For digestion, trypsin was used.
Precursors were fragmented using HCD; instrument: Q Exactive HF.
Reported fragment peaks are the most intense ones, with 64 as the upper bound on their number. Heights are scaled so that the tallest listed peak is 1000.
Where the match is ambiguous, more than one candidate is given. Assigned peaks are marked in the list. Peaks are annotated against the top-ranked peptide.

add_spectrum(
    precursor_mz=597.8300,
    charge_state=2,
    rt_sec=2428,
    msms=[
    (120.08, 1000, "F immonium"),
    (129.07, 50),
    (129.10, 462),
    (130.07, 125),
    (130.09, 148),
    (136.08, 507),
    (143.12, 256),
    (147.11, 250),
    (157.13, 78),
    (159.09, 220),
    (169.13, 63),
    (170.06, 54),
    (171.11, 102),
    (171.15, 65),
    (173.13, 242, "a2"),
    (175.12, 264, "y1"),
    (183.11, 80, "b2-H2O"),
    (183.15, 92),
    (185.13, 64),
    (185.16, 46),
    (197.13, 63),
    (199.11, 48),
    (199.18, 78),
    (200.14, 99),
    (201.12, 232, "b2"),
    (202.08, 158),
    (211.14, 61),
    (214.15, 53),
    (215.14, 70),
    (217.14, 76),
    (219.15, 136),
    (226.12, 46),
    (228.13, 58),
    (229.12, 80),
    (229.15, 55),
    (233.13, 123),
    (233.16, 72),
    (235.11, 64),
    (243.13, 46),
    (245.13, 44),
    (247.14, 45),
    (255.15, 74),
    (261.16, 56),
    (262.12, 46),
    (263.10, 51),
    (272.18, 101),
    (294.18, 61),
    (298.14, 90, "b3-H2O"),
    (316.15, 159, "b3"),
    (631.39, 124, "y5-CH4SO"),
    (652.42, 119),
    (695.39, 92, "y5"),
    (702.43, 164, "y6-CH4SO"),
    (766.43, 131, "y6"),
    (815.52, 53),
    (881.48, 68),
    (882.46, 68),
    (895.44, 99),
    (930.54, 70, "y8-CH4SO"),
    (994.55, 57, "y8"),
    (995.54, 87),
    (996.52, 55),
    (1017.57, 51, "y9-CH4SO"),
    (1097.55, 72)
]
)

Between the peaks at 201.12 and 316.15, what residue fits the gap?
Observed 115.03, residue mass 115.03, matched to aspartate (D).

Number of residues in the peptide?
10 residues in total.

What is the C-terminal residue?
That is arginine (R).

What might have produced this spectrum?
LSDLAFLLM(ox)R, 0.99

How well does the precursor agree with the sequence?
The calculated m/z equals 597.8312; accordingly, the error equals -2.0 ppm.

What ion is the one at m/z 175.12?
m/z 175.12 is labelled y1, which refers to the last residue (R), charge 1+.

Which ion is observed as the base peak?
At m/z 120.08: F immonium, corresponding to the immonium ion of phenylalanine.